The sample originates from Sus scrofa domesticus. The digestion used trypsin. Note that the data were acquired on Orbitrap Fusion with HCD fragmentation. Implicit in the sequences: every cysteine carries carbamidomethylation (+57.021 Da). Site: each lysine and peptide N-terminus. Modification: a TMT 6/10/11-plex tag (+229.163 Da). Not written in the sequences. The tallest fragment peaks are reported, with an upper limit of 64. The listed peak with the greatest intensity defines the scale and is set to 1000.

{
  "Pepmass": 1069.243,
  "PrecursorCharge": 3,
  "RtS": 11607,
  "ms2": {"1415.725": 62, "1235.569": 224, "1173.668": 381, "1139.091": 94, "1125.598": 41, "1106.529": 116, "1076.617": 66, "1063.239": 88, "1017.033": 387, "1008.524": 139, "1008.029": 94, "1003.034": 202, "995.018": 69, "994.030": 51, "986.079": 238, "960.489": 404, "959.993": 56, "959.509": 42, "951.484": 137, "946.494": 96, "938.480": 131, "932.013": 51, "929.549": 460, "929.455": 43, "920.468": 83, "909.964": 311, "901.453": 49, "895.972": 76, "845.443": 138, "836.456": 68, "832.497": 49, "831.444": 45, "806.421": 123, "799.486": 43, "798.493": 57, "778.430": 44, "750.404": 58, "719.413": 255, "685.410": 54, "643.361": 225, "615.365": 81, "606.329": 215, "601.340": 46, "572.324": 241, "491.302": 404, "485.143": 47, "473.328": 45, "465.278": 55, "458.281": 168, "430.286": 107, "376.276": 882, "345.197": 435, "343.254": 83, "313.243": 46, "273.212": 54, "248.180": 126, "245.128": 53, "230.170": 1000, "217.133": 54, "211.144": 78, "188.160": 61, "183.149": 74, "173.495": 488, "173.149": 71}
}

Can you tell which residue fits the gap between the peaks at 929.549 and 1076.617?
The step is 147.068; phenylalanine (F) has residue mass 147.068 and matches it.

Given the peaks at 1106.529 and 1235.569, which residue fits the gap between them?
Spacing 129.040 -> glutamate (E), residue mass 129.043.

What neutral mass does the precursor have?
3204.707 Da, i.e. (m/z − 1.00728) × 3.

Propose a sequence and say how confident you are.
DINAYNGEEPKETLPFPIIDDK (very high)

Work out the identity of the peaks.
  376.276 y1 +K
  491.302 y2 +D
  606.329 y3 +D
  719.413 y4 +I
  832.497 y5 +I
  929.549 y6 +P
  465.278 y6 2+
  1076.617 y7 +F
  1173.668 y8 +P
  986.079 y13 2+
  345.197 b1 +D
  458.281 b2 +I
  572.324 b3 +N
  643.361 b4 +A
  806.421 b5 +Y
  920.468 b6 +N
  1106.529 b8 +GE
  1235.569 b9 +E
  845.443 b11 2+ +PK
  909.964 b12 2+ +E
  960.489 b13 2+ +T
  1017.033 b14 2+ +L
  1139.091 b16 2+ +PF
  1415.725 b21 2+
  901.453 b12-NH3 2+
  951.484 b13-H2O 2+
  1008.029 b14-H2O 2+
  1008.524 b14-NH3 2+
  430.286 a2
  615.365 a4
  778.430 a5
  1063.239 precursor-H2O 3+
  183.149 internal LP-CO
  211.144 internal LP
  217.133 internal PF-CO
  245.128 internal PF
  685.410 internal PKET
  798.493 internal PKETL
  230.170 intact tag

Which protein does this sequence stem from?
Peroxiredoxin-6 (PRDX6, Q9TSX9), residues 85 to 106; it is shared, with other genes numbering 3.

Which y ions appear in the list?
y1, y2, y3, y4, y5, y6, y7, y8 and y13.